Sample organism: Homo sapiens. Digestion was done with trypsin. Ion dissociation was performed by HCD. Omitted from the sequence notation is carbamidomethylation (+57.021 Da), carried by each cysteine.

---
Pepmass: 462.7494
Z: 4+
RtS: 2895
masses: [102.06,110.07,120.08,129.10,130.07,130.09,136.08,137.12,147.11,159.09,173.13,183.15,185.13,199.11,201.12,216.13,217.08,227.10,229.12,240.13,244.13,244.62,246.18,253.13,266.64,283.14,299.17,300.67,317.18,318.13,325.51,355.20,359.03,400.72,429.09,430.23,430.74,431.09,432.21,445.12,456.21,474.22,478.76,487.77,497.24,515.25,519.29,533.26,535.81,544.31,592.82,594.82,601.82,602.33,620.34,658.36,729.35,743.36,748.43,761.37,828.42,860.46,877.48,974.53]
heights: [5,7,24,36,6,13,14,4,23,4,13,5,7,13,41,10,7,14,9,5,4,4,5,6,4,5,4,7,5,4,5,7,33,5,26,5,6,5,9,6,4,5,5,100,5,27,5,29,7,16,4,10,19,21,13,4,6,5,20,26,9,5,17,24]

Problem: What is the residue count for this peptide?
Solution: Peptide length = 16 residues.

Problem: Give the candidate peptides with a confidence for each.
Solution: SKTDTLDLPEKTSWVK, probability 99%

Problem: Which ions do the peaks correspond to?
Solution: [(147.11, "y1"), (246.18, "y2"), (519.29, "y4"), (620.34, "y5"), (748.43, "y6"), (877.48, "y7"), (974.53, "y8"), (487.77, "y8²⁺"), (325.51, "y8³⁺"), (544.31, "y9²⁺"), (601.82, "y10²⁺"), (658.36, "y11²⁺"), (216.13, "b2"), (317.18, "b3"), (159.09, "b3²⁺"), (432.21, "b4"), (533.26, "b5"), (761.37, "b7"), (129.10, "y1-H2O"), (130.09, "y1-NH3"), (602.33, "y5-H2O"), (430.23, "y7-H2O²⁺"), (478.76, "y8-H2O²⁺"), (592.82, "y10-H2O²⁺"), (199.11, "b2-NH3"), (299.17, "b3-H2O"), (515.25, "b5-H2O"), (743.36, "b7-H2O"), (201.12, "LD-CO internal"), (217.08, "TD internal"), (227.10, "PE internal"), (229.12, "LD internal"), (318.13, "TDT internal"), (355.20, "PEK internal"), (102.06, "immonium E")]

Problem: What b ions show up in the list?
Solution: b2, b3, b4, b5 and b7.

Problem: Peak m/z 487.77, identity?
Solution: m/z: 487.77 | Ion: y8²⁺ | Description: the last 8 residues (PEKTSWVK), charge 2+

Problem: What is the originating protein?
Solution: Endoplasmic reticulum aminopeptidase 2 (ERAP2, Q6P179), residues 607 to 622.